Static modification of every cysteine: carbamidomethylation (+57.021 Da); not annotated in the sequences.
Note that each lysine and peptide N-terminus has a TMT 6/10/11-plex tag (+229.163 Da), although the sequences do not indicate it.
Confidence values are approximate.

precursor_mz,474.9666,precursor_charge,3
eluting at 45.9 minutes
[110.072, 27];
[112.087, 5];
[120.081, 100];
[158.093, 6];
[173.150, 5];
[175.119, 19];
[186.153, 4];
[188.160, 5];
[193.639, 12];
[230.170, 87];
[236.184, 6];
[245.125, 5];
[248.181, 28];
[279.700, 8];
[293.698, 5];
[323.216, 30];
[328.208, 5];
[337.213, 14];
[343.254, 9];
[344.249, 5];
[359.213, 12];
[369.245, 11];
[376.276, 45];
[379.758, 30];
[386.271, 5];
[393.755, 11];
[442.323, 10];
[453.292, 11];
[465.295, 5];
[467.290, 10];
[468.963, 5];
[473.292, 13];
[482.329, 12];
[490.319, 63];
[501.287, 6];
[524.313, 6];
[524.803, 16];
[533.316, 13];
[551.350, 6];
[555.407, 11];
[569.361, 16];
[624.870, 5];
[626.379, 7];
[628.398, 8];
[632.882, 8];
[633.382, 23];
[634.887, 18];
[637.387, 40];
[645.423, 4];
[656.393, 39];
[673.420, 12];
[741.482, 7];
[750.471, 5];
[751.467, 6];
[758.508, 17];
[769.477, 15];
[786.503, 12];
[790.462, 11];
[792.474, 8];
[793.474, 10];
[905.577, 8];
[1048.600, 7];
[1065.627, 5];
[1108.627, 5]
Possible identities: {"RLSSLFNK": 0.99}
Modifications: only the fixed ones
Formula: C59[13C]8H113N15[15N]2O16
Calculated monoisotopic mass: 1421.8760 Da
Backbone bonds with an ion: 6 of 7
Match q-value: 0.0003
Taxon: Mus musculus
Neutral mass: 1421.878 Da
Residues the ladder does not order: L2-S3
Fragment annotation:
ion	m/z
imm R-NH3	112.087
imm F	120.081
b1++	193.639
intact tag	230.170
b3++	293.698
b4-H2O++	328.208
b4++	337.213
y1	376.276
b1	386.271
b5++	393.755
b6++	467.290
parent-H2O+++	468.963
y2-NH3	473.292
b2-NH3	482.329
y2	490.319
b7++	524.313
b3-NH3	569.361
y3	637.387
a4	645.423
b4-NH3	656.393
b4	673.420
y4	750.471
a5	758.508
b5-NH3	769.477
b5	786.503

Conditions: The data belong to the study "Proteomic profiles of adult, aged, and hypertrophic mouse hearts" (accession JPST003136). Taxon: Mus musculus. Recorded for this sample: strain: C57BL/6J; material: heart left ventricle. Protein cleavage by trypsin. Spectra from Q Exactive, fragmentation method HCD.